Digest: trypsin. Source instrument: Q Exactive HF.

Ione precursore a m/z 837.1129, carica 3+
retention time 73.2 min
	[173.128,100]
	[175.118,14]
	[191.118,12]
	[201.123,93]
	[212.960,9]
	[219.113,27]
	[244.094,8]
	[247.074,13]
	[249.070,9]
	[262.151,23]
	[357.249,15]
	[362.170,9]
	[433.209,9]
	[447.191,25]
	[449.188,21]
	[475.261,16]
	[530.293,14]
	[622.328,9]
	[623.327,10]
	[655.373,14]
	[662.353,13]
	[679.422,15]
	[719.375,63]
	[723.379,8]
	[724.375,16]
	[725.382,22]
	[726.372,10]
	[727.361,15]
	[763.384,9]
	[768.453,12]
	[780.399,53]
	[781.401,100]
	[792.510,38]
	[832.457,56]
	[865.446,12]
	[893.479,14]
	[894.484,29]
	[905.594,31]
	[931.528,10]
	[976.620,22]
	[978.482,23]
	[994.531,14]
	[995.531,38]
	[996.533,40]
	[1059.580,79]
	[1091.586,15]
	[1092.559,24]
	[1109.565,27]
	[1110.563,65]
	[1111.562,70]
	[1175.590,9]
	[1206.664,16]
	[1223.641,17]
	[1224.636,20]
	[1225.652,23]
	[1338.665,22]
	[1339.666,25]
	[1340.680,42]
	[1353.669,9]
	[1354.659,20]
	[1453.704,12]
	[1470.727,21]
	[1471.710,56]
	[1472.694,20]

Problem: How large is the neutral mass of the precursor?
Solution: 2508.317 Da, the result of (m/z minus 1.00728) times 3.

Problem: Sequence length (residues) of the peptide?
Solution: 23 residues.

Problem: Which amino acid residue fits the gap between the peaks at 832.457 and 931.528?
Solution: It works out to 99.071, which fits valine (V) (residue mass 99.068).

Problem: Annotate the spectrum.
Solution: {"357.25": "y3 +PLK", "662.35": "y6 +GM[+15.9949]T", "719.38": "y7 +G", "832.46": "y8 +L", "931.53": "y9 +V", "1175.59": "y11 +DE", "679.42": "b6", "792.51": "b7 +L", "905.59": "b8 +L", "976.62": "b9 +A", "1206.66": "b11 +DD", "725.38": "b13^2 +QD", "655.37": "y7-CH4SO", "781.40": "b14-NH3^2"}

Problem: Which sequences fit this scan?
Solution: RPNVVLLLADDQDEVLGGM[+15.9949]TPLK, 0.99